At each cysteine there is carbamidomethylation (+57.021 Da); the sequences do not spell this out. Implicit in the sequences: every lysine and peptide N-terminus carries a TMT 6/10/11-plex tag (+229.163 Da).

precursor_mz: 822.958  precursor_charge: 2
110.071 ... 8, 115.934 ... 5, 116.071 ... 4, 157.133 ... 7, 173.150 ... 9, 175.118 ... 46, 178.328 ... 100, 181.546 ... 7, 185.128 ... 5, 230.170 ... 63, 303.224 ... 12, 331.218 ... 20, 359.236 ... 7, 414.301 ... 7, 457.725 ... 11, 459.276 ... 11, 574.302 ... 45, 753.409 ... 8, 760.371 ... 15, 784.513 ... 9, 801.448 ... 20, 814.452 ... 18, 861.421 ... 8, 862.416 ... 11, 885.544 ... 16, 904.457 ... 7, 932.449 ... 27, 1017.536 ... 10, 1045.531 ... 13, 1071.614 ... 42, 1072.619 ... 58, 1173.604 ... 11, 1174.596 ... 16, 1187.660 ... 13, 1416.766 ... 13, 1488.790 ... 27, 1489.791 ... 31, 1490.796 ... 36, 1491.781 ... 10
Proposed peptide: TQDGETALQLAIR 99%
Monoisotopic mass: 1643.9045 Da
Backbone bonds with an ion: 10 of 12
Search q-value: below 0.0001
Protein match: Rabankyrin-5 (ANKFY1, Q9P2R3)
Species: Homo sapiens
Measured neutral mass: 1643.901 Da
Residues whose order the peaks leave open: G4-E5, A11-I12
What each peak is:
m/z 175.118: y1
m/z 230.170: cleaved tag
m/z 303.224: a1
m/z 331.218: b1
m/z 359.236: y3
m/z 459.276: b2
m/z 574.302: b3
m/z 760.371: b5
m/z 784.513: y7
m/z 814.452: precursor-NH3++
m/z 861.421: b6
m/z 885.544: y8
m/z 904.457: a7
m/z 932.449: b7
m/z 1017.536: a8
m/z 1045.531: b8
m/z 1071.614: y10
m/z 1173.604: b9

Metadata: Derived from Homo sapiens. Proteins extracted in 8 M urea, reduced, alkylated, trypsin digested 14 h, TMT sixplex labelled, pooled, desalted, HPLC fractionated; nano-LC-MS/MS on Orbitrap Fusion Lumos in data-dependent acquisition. Sample details: material: cultured cells. Protein cleavage by trypsin. The spectra come from Orbitrap Fusion Lumos, and fragmentation was by HCD.